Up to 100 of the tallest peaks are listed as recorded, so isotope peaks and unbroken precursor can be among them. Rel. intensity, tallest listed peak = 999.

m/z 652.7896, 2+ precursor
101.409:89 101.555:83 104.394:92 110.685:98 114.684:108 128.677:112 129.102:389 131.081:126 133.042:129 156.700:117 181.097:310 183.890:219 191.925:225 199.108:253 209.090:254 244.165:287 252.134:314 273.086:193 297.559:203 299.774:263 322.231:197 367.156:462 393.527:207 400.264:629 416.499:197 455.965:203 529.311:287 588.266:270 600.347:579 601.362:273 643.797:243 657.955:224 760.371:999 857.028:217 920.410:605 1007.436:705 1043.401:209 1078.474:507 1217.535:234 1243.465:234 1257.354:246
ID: EPASC[Carbamidomethyl]C[Carbamidomethyl]AERPK (99%)
Modified residues: carbamidomethylation on C5 and carbamidomethylation on C6
Elemental formula: C51H85N17O19S2
Error: -0.2 ppm
Cleavages seen: 9 of 10
Measured neutral mass: 1303.565 Da
Order taken from the database: P10-K11
Annotation: 244.165 y2 +PK; 400.264 y3 +R; 529.311 y4 +E; 600.347 y5 +A; 760.371 y6 +C[Carbamidomethyl]; 920.410 y7 +C[Carbamidomethyl]; 1007.436 y8 +S; 1078.474 y9 +A; 588.266 y10²⁺ +P; 129.102 y1-H2O; 209.090 b2-H2O; 367.156 b4-H2O; 1043.401 b9-H2O; 199.108 a2; 133.042 Imm-C(cam)

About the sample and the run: Sample details: run type: standard. MS/MS fragmentation: HCD. Material: synthetic peptides.